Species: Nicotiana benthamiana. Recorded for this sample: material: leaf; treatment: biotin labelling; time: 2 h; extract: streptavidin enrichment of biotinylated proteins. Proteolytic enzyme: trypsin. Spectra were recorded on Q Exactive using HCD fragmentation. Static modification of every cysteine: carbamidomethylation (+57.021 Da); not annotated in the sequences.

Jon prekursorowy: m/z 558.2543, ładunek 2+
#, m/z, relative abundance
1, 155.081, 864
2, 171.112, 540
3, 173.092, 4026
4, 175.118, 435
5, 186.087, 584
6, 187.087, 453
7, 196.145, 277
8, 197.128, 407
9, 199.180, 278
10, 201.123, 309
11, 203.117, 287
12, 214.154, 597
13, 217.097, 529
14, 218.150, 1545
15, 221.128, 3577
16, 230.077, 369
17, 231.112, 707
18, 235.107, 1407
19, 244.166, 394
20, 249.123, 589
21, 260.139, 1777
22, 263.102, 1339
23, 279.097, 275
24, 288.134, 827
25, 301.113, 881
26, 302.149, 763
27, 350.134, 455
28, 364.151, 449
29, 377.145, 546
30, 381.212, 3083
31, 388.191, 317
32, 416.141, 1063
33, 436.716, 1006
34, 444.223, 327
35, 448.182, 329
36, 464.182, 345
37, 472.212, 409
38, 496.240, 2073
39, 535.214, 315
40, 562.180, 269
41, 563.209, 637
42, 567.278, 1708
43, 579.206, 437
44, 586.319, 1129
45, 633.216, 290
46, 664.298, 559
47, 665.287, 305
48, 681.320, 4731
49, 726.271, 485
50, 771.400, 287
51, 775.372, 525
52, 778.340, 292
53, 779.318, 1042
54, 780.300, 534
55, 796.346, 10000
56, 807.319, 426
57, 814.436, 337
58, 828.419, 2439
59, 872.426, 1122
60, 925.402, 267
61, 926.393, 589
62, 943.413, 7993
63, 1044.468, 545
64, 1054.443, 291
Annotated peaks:
| m/z | ion |
|---|---|
| 796.35 | y7 |
| 943.41 | y8 |
| 681.32 | y6 |
| 173.09 | b2 |
| 221.13 | internal TF-CO |
| 381.21 | y3 |
| 496.24 | y4 |
| 567.28 | y5 |
| 218.15 | y2 |
| 235.11 | internal YA |
| 263.10 | internal FD |
| 416.14 | internal DNAD |
| 779.32 | y7-NH3 |
| 301.11 | internal DNA |
| 155.08 | b2-H2O |
| 302.15 | b3-H2O |
| 231.11 | internal TF-H2O |
| 249.12 | internal TF |
| 926.39 | y8-NH3 |
| 186.09 | internal NA |
| 664.30 | y6-NH3 |
| 377.15 | internal FDN |
| 1044.47 | y9 |
| 350.13 | internal ADY |
| 364.15 | internal TFD |
| 472.21 | y8(2+) |
| 230.08 | internal DN |
| 448.18 | internal FDNA |
| 201.12 | y2-NH3 |
| 778.34 | y7-H2O |
| 279.10 | internal DY |
| 925.40 | y8-H2O |
Candidate sequences: {"ATFDNADYAK": "99%"}
Mods: none
Formula: C49H70N12O18
Theoretical neutral mass: 1114.4931 Da
Precursor error: +0.8 ppm
Matched intensity: 74%
Neutral mass: 1114.494 Da